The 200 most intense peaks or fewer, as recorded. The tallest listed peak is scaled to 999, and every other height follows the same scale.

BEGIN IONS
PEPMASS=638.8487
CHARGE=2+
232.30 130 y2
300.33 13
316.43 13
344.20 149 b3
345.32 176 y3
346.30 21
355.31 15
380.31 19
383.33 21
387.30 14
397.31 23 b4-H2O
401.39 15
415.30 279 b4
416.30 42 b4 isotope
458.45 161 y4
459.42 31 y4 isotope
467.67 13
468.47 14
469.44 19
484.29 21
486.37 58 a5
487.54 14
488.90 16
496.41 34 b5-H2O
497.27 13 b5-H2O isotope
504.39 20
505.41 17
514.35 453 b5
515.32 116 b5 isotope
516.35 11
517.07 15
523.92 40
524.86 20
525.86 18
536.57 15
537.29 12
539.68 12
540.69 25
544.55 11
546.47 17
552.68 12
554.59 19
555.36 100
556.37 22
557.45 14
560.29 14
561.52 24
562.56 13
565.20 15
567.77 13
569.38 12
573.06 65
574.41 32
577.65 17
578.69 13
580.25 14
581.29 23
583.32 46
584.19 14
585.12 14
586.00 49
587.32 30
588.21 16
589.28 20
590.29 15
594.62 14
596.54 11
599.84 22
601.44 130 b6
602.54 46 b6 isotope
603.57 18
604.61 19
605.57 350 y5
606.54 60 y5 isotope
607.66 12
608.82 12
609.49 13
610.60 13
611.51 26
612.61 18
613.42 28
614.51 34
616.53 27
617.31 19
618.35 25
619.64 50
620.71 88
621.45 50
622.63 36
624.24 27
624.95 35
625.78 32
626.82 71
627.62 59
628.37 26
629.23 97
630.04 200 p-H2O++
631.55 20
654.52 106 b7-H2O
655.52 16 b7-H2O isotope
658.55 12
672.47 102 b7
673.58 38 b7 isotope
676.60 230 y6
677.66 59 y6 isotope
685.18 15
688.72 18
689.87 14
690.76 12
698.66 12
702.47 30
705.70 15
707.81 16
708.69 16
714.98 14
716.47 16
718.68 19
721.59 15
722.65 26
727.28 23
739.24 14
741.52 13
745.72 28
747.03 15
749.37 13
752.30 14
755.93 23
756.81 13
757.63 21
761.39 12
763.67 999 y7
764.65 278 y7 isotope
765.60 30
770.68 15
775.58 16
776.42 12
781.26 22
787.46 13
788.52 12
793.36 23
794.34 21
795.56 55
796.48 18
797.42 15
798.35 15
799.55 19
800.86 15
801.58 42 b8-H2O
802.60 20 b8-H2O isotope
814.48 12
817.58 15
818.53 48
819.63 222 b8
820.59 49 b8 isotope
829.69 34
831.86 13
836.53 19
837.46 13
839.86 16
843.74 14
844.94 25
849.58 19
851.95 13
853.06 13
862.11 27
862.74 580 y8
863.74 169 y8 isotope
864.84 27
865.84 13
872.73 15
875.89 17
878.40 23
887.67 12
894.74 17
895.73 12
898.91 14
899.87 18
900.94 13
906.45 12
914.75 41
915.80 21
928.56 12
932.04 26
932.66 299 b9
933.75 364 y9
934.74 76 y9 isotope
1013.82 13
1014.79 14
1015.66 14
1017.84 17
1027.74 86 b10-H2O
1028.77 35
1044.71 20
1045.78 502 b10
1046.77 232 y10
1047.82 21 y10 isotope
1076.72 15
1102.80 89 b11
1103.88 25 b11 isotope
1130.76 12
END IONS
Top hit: DDLAVSAFLLGR (confidence 99%)
Theoretical neutral mass: 1275.6823 Da | Cleavages seen: 10 of 11 | Measured neutral mass: 1275.683 Da | Residues the ladder does not order: none

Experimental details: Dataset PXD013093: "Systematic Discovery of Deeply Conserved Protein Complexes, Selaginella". Species of origin: Selaginella moellendorffii. Sample details: run type: fraction series; material: green tissue; extract: native protein extract, size exclusion chromatography; fraction: SEC fraction 26. Proteins were cut into peptides with trypsin. Recorded on Orbitrap Fusion Lumos. Fragments were measured at unit resolution, so match them within 0.5 m/z.